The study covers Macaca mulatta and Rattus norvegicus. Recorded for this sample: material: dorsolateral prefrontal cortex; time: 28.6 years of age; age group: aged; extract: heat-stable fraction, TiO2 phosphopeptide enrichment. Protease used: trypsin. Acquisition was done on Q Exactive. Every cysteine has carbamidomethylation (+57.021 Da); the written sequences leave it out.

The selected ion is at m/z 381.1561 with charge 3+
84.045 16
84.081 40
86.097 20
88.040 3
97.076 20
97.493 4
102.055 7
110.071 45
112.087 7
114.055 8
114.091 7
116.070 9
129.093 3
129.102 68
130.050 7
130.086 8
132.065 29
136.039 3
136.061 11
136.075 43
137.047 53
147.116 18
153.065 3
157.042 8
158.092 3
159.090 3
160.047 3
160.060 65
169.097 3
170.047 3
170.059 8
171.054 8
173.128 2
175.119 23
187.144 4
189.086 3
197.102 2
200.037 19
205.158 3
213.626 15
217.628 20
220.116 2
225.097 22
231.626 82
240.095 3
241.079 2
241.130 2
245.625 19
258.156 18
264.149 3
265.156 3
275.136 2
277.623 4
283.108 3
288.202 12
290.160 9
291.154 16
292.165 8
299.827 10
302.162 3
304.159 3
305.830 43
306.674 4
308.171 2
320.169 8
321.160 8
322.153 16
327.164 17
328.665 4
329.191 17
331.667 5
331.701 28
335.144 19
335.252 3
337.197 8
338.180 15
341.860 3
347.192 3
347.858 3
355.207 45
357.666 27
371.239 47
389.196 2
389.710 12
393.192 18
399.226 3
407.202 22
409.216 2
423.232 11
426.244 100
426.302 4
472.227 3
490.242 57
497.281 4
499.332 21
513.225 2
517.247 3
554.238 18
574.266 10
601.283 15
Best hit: HSIS(ph)M(ox)PAM(ox)R
Assignment confidence: very high, 98%
Other possibilities: nothing close
Mods: phosphorylation on S4, oxidation on M5 and oxidation on M8; Elemental formula: C42H73N14O17PS2; Precursor error: +0.7 ppm; Backbone bonds with an ion: 6 of 8; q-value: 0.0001
Peak assignments:
* 175.12 = y1
* 322.15 = y2
* 393.19 = y3
* 490.24 = y4
* 245.63 = y4²⁺
* 225.10 = b2
* 338.18 = b3
* 158.09 = y1-NH3
* 258.16 = y2-CH4SO
* 153.07 = y2-NH3²⁺
* 329.19 = y3-CH4SO
* 426.24 = y4-CH4SO
* 213.63 = y4-CH4SO²⁺
* 320.17 = b3-H2O
* 407.20 = b4-H3PO4
* 554.24 = b5-H3PO4
* 277.62 = b5-H3PO4²⁺
* 86.10 = immonium L/I
* 110.07 = immonium H
* 112.09 = immonium R-NH3